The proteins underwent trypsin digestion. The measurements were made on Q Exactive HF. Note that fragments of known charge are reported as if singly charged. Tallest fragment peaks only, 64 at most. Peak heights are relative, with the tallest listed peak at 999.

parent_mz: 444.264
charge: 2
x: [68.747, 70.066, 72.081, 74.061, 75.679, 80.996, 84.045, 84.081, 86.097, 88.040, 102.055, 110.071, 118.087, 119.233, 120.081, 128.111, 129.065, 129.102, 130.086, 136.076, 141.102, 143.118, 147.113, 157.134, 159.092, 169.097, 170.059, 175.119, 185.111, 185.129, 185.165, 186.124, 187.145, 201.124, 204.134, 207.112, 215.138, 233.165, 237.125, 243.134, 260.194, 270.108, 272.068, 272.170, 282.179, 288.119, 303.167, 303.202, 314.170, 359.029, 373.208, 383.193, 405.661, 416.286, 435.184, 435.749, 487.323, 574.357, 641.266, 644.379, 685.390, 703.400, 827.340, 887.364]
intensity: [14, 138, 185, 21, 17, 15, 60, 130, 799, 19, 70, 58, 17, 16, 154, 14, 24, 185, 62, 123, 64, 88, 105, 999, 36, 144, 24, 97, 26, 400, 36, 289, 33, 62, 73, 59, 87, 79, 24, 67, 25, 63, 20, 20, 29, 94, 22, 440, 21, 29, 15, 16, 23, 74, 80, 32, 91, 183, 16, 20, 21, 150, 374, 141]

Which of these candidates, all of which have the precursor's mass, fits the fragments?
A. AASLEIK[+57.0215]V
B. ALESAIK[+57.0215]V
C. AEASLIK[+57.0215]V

Option B, ALESAIK[+57.0215]V. Number of matched b and y ions: 3 for A, 8 for B and 3 for C.

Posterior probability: 90%
Interpreted peaks:
mz,ion
118.087,y1
303.202,y2
416.286,y3
487.323,y4
574.357,y5
703.400,y6
185.129,b2
314.170,b3
685.390,y6-H2O
383.193,b4-H2O
157.134,a2
435.749,parent-NH3++
215.138,internal LE-CO
243.134,internal LE
270.108,internal ESA-H2O
288.119,internal ESA
72.081,immonium V
84.045,immonium E-H2O
86.097,immonium L/I
102.055,immonium E